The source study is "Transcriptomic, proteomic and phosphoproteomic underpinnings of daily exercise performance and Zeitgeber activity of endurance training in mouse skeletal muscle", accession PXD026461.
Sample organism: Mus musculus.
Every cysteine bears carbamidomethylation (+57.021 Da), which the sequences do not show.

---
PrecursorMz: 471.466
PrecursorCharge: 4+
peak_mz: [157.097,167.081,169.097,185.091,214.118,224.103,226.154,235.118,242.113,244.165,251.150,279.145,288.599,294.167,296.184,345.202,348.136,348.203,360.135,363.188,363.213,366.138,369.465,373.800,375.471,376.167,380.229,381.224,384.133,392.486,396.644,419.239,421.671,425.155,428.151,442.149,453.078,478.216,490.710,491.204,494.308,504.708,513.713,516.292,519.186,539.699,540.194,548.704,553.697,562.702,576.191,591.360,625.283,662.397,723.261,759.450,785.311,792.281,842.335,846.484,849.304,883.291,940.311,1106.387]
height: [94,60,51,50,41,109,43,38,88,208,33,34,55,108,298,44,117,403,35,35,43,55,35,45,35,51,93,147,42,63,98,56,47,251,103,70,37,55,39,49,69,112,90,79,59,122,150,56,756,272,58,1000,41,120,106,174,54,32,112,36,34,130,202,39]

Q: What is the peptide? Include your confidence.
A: RHS(ph)DFCGPSPAPLHPK
Reliability: high, 99%
Close rivals: none close

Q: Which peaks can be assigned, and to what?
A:
int(PS-CO): 157.097
int(PS-H2O): 167.081
int(PA): 169.097
int(PS): 185.091
int(GPS-H2O): 224.103
y2-H2O: 226.154
int(HP): 235.118
int(GPS): 242.113
y2: 244.165
int(LH): 251.150
b4++: 288.599
b2: 294.167
y5++: 296.184
int(PLH): 348.203
b3-H3PO4: 363.188
y3-H2O: 363.213
b9+++: 375.471
y7++: 380.229
y3: 381.224
int(APLH): 419.239
b7-H3PO4++: 421.671
b6++: 442.149
b4-H3PO4: 478.216
y4: 494.308
b9-H3PO4++: 513.713
int(PAPLH): 516.292
b8++: 519.186
b9-H2O++: 553.697
b9++: 562.702
b4: 576.191
y5: 591.360
b5-H3PO4: 625.283
y6: 662.397
b5: 723.261
y7: 759.450
b6-H3PO4: 785.311
b7-H3PO4: 842.335
y8: 846.484
b6: 883.291
b7: 940.311
b9-H2O: 1106.387

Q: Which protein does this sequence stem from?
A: MAP/microtubule affinity-regulating kinase 4 (Mark4, Q8CIP4), residues 421 to 436.

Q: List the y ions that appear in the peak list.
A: y2, y3, y4, y5, y6, y7 and y8.

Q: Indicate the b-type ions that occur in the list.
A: b2, b4, b5, b6, b7, b8 and b9.